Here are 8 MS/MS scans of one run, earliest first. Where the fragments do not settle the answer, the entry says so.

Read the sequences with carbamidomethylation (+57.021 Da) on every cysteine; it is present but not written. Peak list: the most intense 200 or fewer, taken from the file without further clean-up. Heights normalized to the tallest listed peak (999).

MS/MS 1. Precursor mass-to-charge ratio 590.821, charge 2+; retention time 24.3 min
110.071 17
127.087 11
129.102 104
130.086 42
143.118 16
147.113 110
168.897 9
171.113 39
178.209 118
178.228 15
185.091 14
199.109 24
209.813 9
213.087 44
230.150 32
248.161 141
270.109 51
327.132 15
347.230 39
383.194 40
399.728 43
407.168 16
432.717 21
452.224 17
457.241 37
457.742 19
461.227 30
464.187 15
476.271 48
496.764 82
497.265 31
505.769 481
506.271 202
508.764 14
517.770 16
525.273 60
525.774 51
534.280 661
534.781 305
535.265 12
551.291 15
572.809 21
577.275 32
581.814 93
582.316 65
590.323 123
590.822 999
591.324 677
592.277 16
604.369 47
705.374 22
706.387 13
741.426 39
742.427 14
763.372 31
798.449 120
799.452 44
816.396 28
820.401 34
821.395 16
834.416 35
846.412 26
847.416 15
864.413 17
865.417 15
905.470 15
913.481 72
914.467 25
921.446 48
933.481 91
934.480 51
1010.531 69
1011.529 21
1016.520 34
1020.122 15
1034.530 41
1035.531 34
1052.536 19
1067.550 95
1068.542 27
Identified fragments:
110.071	imm(H)
129.102	y1-H2O
130.086	y1-NH3
143.118	a2
147.113	y1
171.113	b2
185.091	int. PD-CO
213.087	int. PD
230.150	y2-H2O
248.161	y2
270.109	int. GPD
327.132	int. GPDG
347.230	y3
383.194	b4
399.728	y7 2+
407.168	int. PDGH
452.224	int. GHKE
457.241	y8 2+
457.742	y8 2+ iso1
476.271	y4
496.764	y9-H2O 2+
497.265	y9-H2O 2+ iso1
505.769	y9 2+
506.271	y9 2+ iso1
508.764	b10-H2O 2+
517.770	b10 2+
525.273	y10-H2O 2+
525.774	y10-H2O 2+ iso1
534.280	y10 2+
534.781	y10 2+ iso1
535.265	int. PDGHK
577.275	b6
581.814	p-H2O 2+
582.316	p-H2O 2+ iso1
590.822	p 2+
591.324	p 2+ iso1
604.369	y5
705.374	b7
741.426	y6
742.427	y6 iso1
798.449	y7
799.452	y7 iso1
816.396	b8-H2O
834.416	b8
913.481	y8
933.481	b9
934.480	b9 iso1
1010.531	y9
1011.529	y9 iso1
1016.520	b10-H2O
1034.530	b10
1035.531	b10 iso1
1067.550	y10
Peptide: IGPDGHKEVTK
Confidence: almost certain
Cleavages seen: 10 of 10
Precursor neutral mass: 1179.627 Da

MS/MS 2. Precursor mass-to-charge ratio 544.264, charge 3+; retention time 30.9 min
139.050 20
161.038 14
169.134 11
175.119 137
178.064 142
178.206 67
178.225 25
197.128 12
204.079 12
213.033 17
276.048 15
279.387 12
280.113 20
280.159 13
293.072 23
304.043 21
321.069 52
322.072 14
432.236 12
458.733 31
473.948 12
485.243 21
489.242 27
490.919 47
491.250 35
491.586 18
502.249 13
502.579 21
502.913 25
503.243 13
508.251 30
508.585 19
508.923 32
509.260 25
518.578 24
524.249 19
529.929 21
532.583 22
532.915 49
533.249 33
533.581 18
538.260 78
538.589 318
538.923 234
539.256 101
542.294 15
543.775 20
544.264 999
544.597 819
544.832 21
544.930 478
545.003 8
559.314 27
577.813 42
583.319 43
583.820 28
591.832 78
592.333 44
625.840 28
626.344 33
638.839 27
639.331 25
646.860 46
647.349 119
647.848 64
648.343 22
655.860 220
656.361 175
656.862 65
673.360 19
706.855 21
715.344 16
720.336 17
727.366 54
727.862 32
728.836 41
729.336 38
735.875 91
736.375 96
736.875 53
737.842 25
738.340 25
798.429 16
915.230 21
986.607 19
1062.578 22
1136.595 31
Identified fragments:
175.119	y1
280.159	y4 2+
293.072	a2
321.069	b2
322.072	b2 iso1
490.919	y12 3+
491.250	y12 3+ iso1
491.586	y12 3+ iso2
538.260	p-H2O 3+
538.589	p-NH3 3+
538.923	p-NH3 3+ iso1
539.256	p-NH3 3+ iso2
544.264	p 3+
544.597	p 3+ iso1
544.930	p 3+ iso2
559.314	y4
583.319	y10-NH3 2+
583.820	y10-NH3 2+ iso1
591.832	y10 2+
592.333	y10 2+ iso1
646.860	y11-H2O 2+
647.349	y11-NH3 2+
647.848	y11-NH3 2+ iso1
648.343	y11-NH3 2+ iso2
655.860	y11 2+
656.361	y11 2+ iso1
656.862	y11 2+ iso2
727.366	y12-NH3 2+
727.862	y12-NH3 2+ iso1
728.836	b12 2+
729.336	b12 2+ iso1
735.875	y12 2+
736.375	y12 2+ iso1
736.875	y12 2+ iso2
Peptide: CCQD(-h2o)GVTRLPMRR
Confidence: less likely
Alternatives: CCQDGVT(-h2o)RLPMRR (less likely)
Precursor neutral mass: 1629.770 Da

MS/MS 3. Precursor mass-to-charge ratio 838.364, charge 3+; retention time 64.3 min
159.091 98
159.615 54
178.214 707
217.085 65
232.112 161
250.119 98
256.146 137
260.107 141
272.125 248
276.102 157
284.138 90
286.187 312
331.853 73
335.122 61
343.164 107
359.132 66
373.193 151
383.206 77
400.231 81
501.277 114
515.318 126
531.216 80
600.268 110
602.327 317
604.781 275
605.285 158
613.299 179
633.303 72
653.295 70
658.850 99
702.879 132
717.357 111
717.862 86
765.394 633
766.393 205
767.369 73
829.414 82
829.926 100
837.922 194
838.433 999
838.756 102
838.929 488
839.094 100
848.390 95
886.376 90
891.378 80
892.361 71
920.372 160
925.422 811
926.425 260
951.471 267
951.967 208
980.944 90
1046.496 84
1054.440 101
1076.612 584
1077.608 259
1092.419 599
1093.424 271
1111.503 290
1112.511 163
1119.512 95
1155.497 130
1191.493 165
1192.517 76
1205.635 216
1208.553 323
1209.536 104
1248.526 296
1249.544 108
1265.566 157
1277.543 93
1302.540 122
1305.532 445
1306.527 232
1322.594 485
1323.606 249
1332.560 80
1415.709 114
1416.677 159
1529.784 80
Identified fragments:
159.091	imm(W)
250.119	a2
256.146	int. PW-CO
260.107	b2-H2O
272.125	int. GDV
284.138	int. PW
286.187	y2
383.206	y3-NH3
400.231	y3
501.277	y4
602.327	y5
604.781	y9 2+
605.285	y9 2+ iso1
653.295	y11-NH3 2+
765.394	y6
766.393	y6 iso1
920.372	b7
925.422	y7
926.425	y7 iso1
1092.419	b9
1093.424	b9 iso1
1111.503	y8
1112.511	y8 iso1
1191.493	b10
1208.553	y9
1265.566	y10
1277.543	a12
1305.532	b12
1306.527	b12 iso1
1322.594	y11
1323.606	y11 iso1
Peptide: NYCRNPDGDVGGPWCYTTNPR(me)
Confidence: highly likely
Cleavages seen: 12 of 20
Precursor neutral mass: 2512.070 Da

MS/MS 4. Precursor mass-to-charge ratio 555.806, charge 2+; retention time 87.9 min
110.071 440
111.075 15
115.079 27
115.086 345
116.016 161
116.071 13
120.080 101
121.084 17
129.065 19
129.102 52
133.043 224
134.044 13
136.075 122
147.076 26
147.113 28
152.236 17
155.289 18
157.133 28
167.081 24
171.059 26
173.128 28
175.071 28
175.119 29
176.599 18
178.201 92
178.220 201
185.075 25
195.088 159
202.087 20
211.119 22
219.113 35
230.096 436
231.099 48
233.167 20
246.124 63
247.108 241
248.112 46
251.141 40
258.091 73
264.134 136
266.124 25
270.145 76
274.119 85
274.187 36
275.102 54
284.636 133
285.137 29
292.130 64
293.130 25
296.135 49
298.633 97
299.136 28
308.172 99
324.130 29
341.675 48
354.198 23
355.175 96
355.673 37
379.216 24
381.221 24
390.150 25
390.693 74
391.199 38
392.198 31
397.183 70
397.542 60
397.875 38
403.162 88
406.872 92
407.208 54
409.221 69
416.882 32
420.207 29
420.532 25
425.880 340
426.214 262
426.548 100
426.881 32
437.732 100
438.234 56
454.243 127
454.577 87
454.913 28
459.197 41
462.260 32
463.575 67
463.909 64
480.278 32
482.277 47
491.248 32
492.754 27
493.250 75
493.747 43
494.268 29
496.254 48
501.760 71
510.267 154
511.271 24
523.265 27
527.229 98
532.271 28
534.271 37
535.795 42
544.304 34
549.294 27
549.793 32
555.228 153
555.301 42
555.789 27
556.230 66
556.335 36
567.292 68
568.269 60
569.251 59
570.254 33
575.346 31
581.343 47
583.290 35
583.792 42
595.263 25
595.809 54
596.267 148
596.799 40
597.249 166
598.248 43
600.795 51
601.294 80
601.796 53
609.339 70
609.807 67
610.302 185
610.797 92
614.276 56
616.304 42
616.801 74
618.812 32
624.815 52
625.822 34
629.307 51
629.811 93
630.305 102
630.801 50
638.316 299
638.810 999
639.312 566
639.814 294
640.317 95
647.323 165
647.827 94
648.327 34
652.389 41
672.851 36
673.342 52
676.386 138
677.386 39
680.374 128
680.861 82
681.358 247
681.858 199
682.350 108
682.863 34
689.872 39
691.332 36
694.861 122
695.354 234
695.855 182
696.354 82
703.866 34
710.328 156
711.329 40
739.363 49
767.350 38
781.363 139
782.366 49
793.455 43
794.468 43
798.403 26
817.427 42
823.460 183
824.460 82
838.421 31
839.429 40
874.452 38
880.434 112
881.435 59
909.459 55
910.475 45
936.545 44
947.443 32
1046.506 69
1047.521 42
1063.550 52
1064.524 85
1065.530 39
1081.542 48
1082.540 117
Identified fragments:
120.080	imm(F)
121.084	imm(F) iso1
129.102	y1-H2O
147.076	a2
147.113	y1
175.071	b2
270.145	b3-H2O
462.260	y4
575.346	y5
676.386	y6
677.386	y6 iso1
823.460	y7
824.460	y7 iso1
936.545	y8
Peptide: SSLFTLSEVK
Confidence: more likely than not
Precursor neutral mass: 1109.597 Da

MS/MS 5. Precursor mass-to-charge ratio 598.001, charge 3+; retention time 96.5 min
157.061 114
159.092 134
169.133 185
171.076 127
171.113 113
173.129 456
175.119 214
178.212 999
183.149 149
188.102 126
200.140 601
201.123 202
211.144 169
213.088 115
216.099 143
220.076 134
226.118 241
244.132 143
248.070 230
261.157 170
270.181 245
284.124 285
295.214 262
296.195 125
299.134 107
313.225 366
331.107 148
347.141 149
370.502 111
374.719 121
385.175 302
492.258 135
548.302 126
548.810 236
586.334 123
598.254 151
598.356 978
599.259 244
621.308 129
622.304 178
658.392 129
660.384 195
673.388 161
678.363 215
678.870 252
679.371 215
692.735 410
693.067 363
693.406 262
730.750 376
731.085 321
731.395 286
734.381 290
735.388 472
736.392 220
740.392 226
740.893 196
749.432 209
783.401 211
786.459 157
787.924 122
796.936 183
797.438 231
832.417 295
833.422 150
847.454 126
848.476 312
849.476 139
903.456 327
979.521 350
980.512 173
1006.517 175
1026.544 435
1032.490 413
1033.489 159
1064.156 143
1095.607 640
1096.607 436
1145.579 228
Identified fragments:
200.140	b2
244.132	y2-NH3
261.157	y2
284.124	int. PDA
295.214	b3-H2O
296.195	b3-NH3
313.225	b3
385.175	int. PDAT
548.302	y10 2+
673.388	y6
731.395	y14-H2O 2+
740.392	y14 2+
740.893	y14 2+ iso1
787.924	y15-H2O 2+
796.936	y15 2+
797.438	y15 2+ iso1
1006.517	b10
1095.607	y10
1096.607	y10 iso1
Peptide: AKLPDATPT(-h2o)ELAELVNK
Confidence: less likely
Alternatives: AKLPDATPTE(-h2o)LAELVNK (less likely)
Precursor neutral mass: 1790.981 Da

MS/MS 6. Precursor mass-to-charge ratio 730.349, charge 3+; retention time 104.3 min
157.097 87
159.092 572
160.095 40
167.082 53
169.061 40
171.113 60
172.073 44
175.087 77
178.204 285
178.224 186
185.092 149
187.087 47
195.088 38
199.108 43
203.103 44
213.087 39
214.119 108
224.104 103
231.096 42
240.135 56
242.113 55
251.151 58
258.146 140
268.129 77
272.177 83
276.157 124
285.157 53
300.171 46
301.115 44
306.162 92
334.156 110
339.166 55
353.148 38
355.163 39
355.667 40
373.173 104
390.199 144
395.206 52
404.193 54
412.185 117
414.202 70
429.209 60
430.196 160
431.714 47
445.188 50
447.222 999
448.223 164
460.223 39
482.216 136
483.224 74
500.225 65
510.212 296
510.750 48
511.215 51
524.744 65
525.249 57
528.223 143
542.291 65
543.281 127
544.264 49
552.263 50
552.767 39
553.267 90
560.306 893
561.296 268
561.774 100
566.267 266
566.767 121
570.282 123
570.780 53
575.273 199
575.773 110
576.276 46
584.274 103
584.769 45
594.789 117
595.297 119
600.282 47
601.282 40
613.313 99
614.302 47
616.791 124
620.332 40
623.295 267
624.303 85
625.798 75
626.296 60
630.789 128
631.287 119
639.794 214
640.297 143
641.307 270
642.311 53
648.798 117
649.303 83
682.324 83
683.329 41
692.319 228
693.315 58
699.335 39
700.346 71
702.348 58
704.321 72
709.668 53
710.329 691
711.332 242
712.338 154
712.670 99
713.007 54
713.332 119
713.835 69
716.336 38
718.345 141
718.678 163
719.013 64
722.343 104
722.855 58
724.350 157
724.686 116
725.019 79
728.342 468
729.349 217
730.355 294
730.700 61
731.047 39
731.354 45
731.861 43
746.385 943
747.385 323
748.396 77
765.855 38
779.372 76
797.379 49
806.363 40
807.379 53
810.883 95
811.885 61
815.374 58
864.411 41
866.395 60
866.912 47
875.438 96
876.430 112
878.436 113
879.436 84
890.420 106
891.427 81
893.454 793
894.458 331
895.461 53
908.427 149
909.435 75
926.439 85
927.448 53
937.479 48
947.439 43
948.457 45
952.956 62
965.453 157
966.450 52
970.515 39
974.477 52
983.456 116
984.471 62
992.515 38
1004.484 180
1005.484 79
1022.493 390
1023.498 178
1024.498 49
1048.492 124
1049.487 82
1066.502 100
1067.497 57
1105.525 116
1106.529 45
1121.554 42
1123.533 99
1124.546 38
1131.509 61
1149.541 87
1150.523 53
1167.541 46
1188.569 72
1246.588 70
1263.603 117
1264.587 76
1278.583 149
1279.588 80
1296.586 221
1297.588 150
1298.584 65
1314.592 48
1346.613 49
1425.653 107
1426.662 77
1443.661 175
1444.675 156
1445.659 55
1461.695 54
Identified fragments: no assignments
Peptide: unidentified
Precursor neutral mass: 2188.025 Da

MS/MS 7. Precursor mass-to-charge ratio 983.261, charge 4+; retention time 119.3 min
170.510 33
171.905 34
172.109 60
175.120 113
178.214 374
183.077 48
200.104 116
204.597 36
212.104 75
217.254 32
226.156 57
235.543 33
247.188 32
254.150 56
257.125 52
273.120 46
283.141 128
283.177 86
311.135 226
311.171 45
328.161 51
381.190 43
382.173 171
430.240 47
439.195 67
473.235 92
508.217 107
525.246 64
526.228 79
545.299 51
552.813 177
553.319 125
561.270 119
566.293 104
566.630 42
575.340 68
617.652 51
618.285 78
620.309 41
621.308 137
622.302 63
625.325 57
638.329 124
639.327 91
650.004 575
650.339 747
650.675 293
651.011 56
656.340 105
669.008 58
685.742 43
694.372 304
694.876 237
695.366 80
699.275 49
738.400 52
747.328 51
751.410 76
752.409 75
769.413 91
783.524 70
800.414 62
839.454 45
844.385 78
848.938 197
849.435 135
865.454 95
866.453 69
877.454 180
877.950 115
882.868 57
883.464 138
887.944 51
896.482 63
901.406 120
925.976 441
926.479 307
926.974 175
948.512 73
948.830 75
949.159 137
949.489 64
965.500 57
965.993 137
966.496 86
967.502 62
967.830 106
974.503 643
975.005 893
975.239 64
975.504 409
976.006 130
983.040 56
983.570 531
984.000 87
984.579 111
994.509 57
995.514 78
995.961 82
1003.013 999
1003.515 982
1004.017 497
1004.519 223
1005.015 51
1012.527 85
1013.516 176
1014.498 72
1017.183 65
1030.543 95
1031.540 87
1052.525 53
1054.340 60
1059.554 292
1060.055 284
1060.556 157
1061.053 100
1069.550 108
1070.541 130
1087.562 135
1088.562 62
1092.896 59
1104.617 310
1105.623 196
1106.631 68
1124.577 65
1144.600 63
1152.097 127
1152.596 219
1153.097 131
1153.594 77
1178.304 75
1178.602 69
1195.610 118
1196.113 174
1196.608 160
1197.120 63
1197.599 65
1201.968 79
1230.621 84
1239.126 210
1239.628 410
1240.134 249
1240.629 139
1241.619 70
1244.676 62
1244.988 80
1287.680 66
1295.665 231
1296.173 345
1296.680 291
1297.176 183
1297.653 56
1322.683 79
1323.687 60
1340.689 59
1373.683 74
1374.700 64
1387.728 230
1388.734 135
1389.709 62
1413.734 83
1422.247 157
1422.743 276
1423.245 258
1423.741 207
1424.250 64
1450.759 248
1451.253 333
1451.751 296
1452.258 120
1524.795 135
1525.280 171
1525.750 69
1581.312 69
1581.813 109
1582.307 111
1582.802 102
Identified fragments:
172.109	a2
175.120	y1
183.077	b2-NH3
200.104	b2
212.104	int. GPG
254.150	int. PGV
257.125	b3
273.120	int. SGQ
311.135	b4-NH3
311.171	int. GPGV
328.161	b4
381.190	b5-H2O
382.173	b5-NH3
439.195	b6-NH3
525.246	b7-H2O
526.228	b7-NH3
552.813	y9 2+
553.319	y9 2+ iso1
561.270	int. PPGPPN(deam)
566.293	y15 3+
566.630	y15 3+ iso1
575.340	y4
617.652	y17 3+
638.329	b8-H2O
639.327	b8-H2O iso1
650.004	y18 3+
650.339	y18 3+ iso1
650.675	y18 3+ iso2
651.011	y18 3+ iso3
656.340	b8
669.008	y19 3+
694.372	y12 2+
694.876	y12 2+ iso1
695.366	y5-NH3
751.410	b9-H2O
769.413	b9
800.414	y14 2+
848.938	y15 2+
849.435	y15 2+ iso1
865.454	b10-H2O
866.453	b10-H2O iso1
877.454	y16 2+
877.950	y16 2+ iso1
883.464	b10
925.976	y17 2+
926.479	y17 2+ iso1
926.974	y17 2+ iso2
965.500	y18-H2O 2+
965.993	y18-NH3 2+
966.496	y18-NH3 2+ iso1
974.503	y18 2+
975.005	y18 2+ iso1
975.504	y18 2+ iso2
976.006	y18 2+ iso3
994.509	y19-NH3 2+
1003.013	y19 2+
1003.515	y19 2+ iso1
1004.017	y19 2+ iso2
1004.519	y19 2+ iso3
1012.527	b11-H2O
1013.516	b11-NH3
1030.543	b11
1031.540	b11 iso1
1059.554	y20 2+
1060.055	y20 2+ iso1
1060.556	y20 2+ iso2
1061.053	y20 2+ iso3
1069.550	b12-H2O
1070.541	b12-NH3
1087.562	b12
1088.562	b12 iso1
1104.617	y9
1105.623	y9 iso1
1106.631	y9 iso2
1152.097	y22 2+
1152.596	y22 2+ iso1
1153.097	y22 2+ iso2
1153.594	y22 2+ iso3
1195.610	y23 2+
1196.113	y23 2+ iso1
1196.608	y23 2+ iso2
1197.120	y23 2+ iso3
1230.621	y24-NH3 2+
1239.126	y24 2+
1239.628	y24 2+ iso1
1240.134	y24 2+ iso2
1240.629	y24 2+ iso3
1295.665	y25 2+
1296.173	y25 2+ iso1
1296.680	y25 2+ iso2
1297.176	y25 2+ iso3
1322.683	b15-H2O
1323.687	b15-H2O iso1
1340.689	b15
1387.728	y12
1388.734	y12 iso1
1413.734	y28-NH3 2+
1422.247	y28 2+
1422.743	y28 2+ iso1
1423.245	y28 2+ iso2
1423.741	y28 2+ iso3
1450.759	y29 2+
1451.253	y29 2+ iso1
1451.751	y29 2+ iso2
1452.258	y29 2+ iso3
1581.312	y31 2+
1581.813	y31 2+ iso1
1582.307	y31 2+ iso2
1582.802	y31 2+ iso3
Peptide: QAGAAGSLLNFGPGVLSSGQLGPPGPPN(deam)APDHAALHPFRR
Confidence: almost certain
Cleavages seen: 23 of 39
Precursor neutral mass: 3929.015 Da

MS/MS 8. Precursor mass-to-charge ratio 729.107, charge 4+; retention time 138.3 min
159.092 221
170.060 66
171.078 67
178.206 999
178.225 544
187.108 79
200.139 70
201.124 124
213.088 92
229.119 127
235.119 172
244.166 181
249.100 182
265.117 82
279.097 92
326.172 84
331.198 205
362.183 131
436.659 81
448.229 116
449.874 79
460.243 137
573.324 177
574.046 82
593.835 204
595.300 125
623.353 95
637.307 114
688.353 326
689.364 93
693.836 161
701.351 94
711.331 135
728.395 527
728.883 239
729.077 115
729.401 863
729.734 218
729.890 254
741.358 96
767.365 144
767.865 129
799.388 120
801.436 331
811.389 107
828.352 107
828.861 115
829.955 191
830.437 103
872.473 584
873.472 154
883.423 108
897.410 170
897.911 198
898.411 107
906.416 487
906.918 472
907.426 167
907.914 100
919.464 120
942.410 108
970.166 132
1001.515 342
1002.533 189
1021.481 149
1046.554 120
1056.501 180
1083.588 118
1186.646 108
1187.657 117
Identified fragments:
200.139	int. KA
201.124	int. DL-CO
229.119	int. DL
235.119	b2
244.166	y2
279.097	int. YD
331.198	y3
448.229	b4
460.243	y4
573.324	y5
595.300	b5
688.353	y6
693.836	b12 2+
767.365	b13 2+
767.865	b13 2+ iso1
799.388	b7
801.436	y7
872.473	y8
873.472	y8 iso1
897.410	b15-H2O 2+
897.911	b15-H2O 2+ iso1
898.411	b15-H2O 2+ iso2
906.416	b15 2+
906.918	b15 2+ iso1
907.426	b15 2+ iso2
1001.515	y9
Peptide: HPNVFGFCKADLFYDVEALDLESPK selected as M+2
Confidence: almost certain
Cleavages seen: 15 of 24
Precursor neutral mass: 2912.399 Da (M+2 peak)

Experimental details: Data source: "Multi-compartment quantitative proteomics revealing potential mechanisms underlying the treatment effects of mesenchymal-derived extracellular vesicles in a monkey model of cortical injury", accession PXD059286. Derived from Macaca mulatta. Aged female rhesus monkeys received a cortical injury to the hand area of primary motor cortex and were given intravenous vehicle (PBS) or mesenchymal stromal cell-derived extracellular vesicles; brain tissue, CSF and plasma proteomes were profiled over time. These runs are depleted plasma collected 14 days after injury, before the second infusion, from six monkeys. Conditions of this sample: material: depleted plasma; health: cortical injury of primary motor cortex; time: 14 days after injury (before second infusion). Proteins were proteolysed with trypsin. Instrument and fragmentation method: Orbitrap Fusion Lumos, HCD.